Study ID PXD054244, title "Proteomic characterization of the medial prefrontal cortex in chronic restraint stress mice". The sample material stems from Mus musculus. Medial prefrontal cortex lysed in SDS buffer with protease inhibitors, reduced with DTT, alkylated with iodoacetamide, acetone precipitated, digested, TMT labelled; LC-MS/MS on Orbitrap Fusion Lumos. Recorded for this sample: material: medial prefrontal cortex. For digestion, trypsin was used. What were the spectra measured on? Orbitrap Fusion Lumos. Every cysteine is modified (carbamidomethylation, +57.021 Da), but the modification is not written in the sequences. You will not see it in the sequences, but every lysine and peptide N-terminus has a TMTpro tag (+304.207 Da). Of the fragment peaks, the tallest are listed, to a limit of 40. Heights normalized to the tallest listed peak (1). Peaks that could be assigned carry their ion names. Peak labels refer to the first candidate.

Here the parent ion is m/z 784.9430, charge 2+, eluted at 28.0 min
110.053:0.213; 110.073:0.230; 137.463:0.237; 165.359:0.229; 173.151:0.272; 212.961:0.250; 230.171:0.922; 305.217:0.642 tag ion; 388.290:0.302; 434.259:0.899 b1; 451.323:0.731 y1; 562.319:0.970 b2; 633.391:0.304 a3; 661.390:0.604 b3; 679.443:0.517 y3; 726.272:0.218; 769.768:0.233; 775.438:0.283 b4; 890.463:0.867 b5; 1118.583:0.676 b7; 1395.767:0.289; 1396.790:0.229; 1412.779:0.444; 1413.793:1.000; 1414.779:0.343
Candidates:
1. EQVNDLDK, probability 99%
PTMs: only the fixed ones; Formula: C55[13C]14H115N13[15N]4O23; Explained intensity: 55%; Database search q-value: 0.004; From protein: Melanoma inhibitory activity protein 2 (Mia2, Q91ZV0); Position in protein: 831-838; Order not fixed by the main ion series: L6-D7